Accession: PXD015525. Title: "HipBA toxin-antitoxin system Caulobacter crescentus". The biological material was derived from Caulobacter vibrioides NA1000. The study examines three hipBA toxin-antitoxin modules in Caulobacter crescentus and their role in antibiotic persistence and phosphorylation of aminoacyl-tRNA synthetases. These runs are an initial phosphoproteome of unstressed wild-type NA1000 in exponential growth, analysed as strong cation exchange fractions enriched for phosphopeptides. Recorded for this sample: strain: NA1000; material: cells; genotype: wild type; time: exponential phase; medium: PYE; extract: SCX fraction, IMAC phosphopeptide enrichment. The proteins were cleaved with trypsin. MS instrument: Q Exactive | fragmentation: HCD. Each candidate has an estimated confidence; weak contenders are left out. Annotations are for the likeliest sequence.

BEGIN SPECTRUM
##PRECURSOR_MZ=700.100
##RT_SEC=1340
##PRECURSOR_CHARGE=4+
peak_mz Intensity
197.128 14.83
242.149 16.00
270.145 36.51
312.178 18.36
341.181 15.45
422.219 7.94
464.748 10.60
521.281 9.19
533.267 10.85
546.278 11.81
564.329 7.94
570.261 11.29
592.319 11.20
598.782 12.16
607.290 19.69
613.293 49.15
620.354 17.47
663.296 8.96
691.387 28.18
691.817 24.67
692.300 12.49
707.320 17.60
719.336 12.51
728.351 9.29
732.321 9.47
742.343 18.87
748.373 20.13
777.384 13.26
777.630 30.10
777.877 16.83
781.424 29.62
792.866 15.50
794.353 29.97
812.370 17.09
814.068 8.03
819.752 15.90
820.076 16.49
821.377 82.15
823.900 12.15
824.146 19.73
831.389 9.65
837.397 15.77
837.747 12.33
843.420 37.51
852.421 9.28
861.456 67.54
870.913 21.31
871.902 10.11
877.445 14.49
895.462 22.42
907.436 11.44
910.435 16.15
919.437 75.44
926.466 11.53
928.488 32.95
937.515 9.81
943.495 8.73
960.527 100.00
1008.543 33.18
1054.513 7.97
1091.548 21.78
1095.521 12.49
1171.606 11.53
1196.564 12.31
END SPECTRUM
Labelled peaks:
960.527  b10
821.377  y15++
919.437  y17++
861.456  b9
613.293  y17+++
843.420  y25+++
270.145  b2
794.353  y6
691.817  y12++
895.462  b19++
870.913  y16++
748.373  b8
742.343  y13++
312.178  y2
707.320  y5
812.370  y15-H2O++
910.435  y17-H2O++
242.149  a2
792.866  y14++
341.181  b3
197.128  int VP
1095.521  y9
1196.564  y10
598.782  y10++
907.436  y7
570.261  y4
943.495  b10-NH3
Match: [+27.9949]-QIAGGVHGLVPVGTTGETSTLSHEEHR
Certainty: highly likely
Theoretical neutral mass: 2796.3791 Da; Backbone bonds with an ion: 18 of 26; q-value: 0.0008; Order not fixed by the main ion series: Q1-I2, G4-G8, G16-E17, H26-R27